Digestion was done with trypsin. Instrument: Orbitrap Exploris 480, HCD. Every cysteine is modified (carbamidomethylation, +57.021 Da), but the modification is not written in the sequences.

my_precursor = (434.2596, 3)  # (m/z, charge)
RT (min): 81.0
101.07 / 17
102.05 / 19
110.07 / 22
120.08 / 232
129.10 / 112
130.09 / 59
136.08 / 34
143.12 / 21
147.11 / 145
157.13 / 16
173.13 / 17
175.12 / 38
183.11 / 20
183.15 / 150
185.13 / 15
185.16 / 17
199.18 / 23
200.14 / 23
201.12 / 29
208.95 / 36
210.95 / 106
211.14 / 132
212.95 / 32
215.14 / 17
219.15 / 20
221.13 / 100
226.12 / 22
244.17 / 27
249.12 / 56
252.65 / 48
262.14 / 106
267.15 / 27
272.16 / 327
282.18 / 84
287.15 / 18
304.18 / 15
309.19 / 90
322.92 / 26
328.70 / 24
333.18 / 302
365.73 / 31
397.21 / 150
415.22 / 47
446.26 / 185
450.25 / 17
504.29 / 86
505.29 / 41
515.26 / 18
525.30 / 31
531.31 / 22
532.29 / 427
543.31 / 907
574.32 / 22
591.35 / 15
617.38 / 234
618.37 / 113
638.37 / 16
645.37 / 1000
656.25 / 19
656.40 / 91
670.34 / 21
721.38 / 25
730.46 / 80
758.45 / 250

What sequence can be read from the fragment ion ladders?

From precursor m/z 434.2596 and charge 3+, the neutral mass comes to 1299.757 Da.

y ladder, read from the C-terminal end, beginning with water plus a proton (19.018):
y1 147.11: +128.09 = K
y2 262.14: +115.03 = D
y3 333.18: +71.04 = A
y4 446.26: +113.08 = L/I
y5 543.31: +97.05 = P
y6 656.40: +113.09 = L/I
The last y ion falls 644.36 short of MH+, which corresponds to a gap, left open

The b series is read from the N-terminus and starts from a proton (1.007):
b2 304.18: +303.17 = possibly F + R (order not shown)
b4 532.29: +228.11 = possibly D + L/I, or E + V, or M + P (order not shown)
b5 645.37: +113.08 = L/I
b6 758.45: +113.08 = L/I

Result: [303.17 Da][228.11 Da]LLPLADK, incomplete where a mass is shown. Any L could be I.

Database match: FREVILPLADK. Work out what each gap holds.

303.17 = FR (calculated 303.170)
228.11 = EV (calculated 228.111)
Total: 1299.755 Da calculated, 1299.757 Da from the precursor.

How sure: firm, 99%
Annotation: 102.05 -> imm E | 120.08 -> imm F | 129.10 -> y1-H2O | 130.09 -> y1-NH3 | 147.11 -> y1 | 157.13 -> int. LA-CO | 183.15 -> int. LP-CO | 185.13 -> int. LA | 211.14 -> int. LP | 262.14 -> y2 | 272.16 -> y5++ | 282.18 -> int. PLA | 287.15 -> b2-NH3 | 304.18 -> b2 | 328.70 -> y6++ | 333.18 -> y3 | 397.21 -> int. PLAD | 446.26 -> y4 | 504.29 -> a4 | 515.26 -> b4-NH3 | 525.30 -> y5-H2O | 532.29 -> b4 | 543.31 -> y5 | 617.38 -> a5 | 645.37 -> b5 | 656.40 -> y6 | 730.46 -> a6 | 758.45 -> b6